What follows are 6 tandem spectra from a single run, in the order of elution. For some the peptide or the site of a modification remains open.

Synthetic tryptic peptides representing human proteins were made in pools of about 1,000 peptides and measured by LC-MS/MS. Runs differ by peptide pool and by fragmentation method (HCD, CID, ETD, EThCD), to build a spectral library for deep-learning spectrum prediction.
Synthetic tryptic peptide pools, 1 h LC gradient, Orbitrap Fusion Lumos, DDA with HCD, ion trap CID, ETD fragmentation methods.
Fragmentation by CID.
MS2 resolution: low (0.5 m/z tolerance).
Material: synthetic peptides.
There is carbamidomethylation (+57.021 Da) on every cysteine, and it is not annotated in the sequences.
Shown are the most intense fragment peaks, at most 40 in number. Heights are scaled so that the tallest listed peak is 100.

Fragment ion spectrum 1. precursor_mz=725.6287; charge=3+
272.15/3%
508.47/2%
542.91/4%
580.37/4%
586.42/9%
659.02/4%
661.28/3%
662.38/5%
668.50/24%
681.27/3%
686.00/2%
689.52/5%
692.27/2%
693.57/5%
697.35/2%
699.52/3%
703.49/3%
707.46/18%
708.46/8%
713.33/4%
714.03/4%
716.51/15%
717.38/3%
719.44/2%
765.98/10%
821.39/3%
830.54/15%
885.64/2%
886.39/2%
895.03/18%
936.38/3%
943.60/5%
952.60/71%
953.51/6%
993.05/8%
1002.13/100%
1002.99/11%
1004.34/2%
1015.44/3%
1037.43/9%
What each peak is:
542.91: y9^2
586.42: y10^2 +S
765.98: y13^2 +DED
830.54: y14^2 +E
895.03: y15^2 +E
952.60: y16^2 +D
1002.13: y17^2 +V
668.50: y17^3
1037.43: y18^2 +A
272.15: b3 +TAV
1004.34: b9
Interpretation: TAVDEEDEDSPSECHTPEK, 99%

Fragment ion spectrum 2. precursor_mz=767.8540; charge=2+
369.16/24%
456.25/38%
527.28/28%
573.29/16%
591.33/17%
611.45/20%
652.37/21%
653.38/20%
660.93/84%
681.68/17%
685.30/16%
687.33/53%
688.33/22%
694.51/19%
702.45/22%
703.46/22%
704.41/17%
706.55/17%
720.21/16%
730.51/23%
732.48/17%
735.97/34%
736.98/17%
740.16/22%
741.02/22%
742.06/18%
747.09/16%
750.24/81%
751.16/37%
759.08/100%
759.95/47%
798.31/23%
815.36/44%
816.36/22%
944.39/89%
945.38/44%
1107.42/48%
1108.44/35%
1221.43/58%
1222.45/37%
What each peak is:
369.16: y4
456.25: y5 +S
527.28: y6 +A
687.33: y7 +C
815.36: y8 +Q
944.39: y9 +E
1107.42: y10 +Y
1221.43: y11 +N
611.45: y11^2
660.93: y12^2 +V
591.33: b5
720.21: b6 +E
730.51: b13^2
798.31: y8-NH3
573.29: b5-H2O
703.46: b6-NH3
702.45: b6-H2O or y13-H2O^2
759.08: p-H2O^2
688.33: y7 M+1
816.36: y8 M+1
945.38: y9 M+1
1108.44: y10 M+1
1222.45: y11 M+1
Interpretation: LTVNYEQCASGVHG, 99%

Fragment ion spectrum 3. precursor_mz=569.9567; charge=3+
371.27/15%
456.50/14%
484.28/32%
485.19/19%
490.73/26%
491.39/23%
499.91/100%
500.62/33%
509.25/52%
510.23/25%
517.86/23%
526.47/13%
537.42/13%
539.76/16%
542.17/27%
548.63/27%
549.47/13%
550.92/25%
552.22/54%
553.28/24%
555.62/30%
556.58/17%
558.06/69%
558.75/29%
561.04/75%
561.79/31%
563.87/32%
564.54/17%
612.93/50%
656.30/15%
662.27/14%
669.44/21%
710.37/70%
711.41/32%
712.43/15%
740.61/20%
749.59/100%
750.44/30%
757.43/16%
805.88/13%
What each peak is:
509.25: y5
656.30: y6 +F
757.43: y7 +T
499.91: y10^2 +PGS
564.54: y11^2 +E
612.93: y12^2 +P
669.44: y13^2 +L
749.59: y14^2 +C
805.88: y15^2 +I
371.27: b3 +PIC
484.28: b4 +L
710.37: b6 +PE
711.41: b6 M+1
Interpretation: PICLPEPGSTFPAGHK, 99%

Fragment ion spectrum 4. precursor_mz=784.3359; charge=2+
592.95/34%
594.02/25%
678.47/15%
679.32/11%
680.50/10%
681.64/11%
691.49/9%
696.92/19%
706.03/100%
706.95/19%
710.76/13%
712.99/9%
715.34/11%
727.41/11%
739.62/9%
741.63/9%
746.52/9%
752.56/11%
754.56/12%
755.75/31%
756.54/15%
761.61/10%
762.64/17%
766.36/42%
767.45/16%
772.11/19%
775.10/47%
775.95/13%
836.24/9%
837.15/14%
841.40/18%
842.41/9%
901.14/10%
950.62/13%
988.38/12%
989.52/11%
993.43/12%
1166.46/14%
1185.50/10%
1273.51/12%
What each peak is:
715.34: y5
993.43: y7 +DY
1273.51: b10
836.24: b7-NH3
775.10: p-H2O^2
Interpretation: MNSELDYYEKFE, 50%

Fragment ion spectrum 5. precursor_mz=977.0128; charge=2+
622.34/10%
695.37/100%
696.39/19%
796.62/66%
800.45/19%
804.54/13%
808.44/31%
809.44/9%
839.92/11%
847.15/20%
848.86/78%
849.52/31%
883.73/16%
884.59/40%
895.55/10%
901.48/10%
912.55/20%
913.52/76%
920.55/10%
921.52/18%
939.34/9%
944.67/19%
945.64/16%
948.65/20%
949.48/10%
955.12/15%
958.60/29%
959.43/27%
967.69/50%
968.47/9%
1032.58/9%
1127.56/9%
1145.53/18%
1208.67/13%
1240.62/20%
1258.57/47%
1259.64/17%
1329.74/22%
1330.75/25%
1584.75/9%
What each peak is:
695.37: y7
808.44: y8 +L
921.52: y9 +L
1208.67: y12 +SSL
796.62: y17^2
847.15: y18^2 +T
1032.58: b11
1145.53: b12 +L
1258.57: b13 +L
1584.75: b17
1127.56: b12-H2O
1240.62: b13-H2O
967.69: p-H2O^2
696.39: y7 M+1
809.44: y8 M+1
1259.64: b13 M+1
Interpretation: METPGASASSLLLPAASRPP, 90%

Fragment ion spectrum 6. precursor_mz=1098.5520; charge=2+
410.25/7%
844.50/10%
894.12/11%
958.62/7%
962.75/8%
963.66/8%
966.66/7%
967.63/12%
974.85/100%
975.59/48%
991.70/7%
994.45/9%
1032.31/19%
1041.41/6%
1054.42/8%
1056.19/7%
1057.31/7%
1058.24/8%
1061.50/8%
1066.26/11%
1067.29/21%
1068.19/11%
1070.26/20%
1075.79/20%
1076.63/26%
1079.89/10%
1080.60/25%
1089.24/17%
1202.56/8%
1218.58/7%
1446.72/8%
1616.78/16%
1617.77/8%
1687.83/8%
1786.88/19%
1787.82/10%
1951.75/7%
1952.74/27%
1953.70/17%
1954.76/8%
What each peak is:
410.25: y3 +FED
994.45: y9
1218.58: y11 +SH
991.70: y18^2
1202.56: b11
1446.72: b13 +PF
1616.78: b15 +GI
1687.83: b16 +A
844.50: b16^2
1786.88: b17 +V
894.12: b17^2
967.63: b18^2 +F
1032.31: b19^2 +E
958.62: b18-H2O^2
1089.24: p-H2O^2
1617.77: b15 M+1
1787.82: b17 M+1
Interpretation: TLISSTDFLSHPFGIAVFED, 90%